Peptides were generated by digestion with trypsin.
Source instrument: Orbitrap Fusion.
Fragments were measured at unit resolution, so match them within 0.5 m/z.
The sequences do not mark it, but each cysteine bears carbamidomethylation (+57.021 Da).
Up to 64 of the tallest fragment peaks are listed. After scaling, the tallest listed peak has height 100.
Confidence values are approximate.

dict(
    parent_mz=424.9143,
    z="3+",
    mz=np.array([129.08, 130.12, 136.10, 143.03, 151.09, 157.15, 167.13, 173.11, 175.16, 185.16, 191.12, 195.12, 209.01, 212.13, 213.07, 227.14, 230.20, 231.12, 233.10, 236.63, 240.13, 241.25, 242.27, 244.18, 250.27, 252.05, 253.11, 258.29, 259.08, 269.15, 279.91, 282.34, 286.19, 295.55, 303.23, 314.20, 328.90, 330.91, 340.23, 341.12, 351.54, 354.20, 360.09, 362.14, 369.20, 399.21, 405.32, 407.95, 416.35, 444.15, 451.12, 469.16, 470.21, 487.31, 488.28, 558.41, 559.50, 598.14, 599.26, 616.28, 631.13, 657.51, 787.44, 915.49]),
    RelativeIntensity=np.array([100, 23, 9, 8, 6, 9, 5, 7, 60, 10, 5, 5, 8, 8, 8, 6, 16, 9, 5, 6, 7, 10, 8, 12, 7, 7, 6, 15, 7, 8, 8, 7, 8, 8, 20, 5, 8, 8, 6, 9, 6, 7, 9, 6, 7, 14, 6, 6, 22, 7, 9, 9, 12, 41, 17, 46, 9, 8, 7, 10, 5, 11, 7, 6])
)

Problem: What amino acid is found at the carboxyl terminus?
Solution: Arginine, R.

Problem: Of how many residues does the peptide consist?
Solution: Length: 11 residues.

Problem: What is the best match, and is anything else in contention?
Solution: KTQEEVAALKR (almost certain)

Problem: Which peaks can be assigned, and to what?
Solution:
y1-H2O 157.15
y1 175.16
b2-H2O 212.13
b2 230.20
b4++ or y4++ 244.18
y5++ 279.91
y2-NH3 286.19
y2 303.23
b3-H2O 340.23
b3-NH3 341.12
y3-NH3 399.21
y3 416.35
b4-NH3 470.21
b4 or y4 487.31
y5 558.41
y5 isotope 559.50
b5 616.28
y6 657.51
y8 915.49

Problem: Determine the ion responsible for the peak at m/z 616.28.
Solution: At m/z 616.28 the ion is b5, which denotes the first 5 residues (KTQEE), charge 1+.

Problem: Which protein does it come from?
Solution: ELKS/Rab6-interacting/CAST family member 1 (Erc1, Q811U3), residues 885 to 895.

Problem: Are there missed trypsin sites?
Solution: Total missed: 2 (after K1 and K10).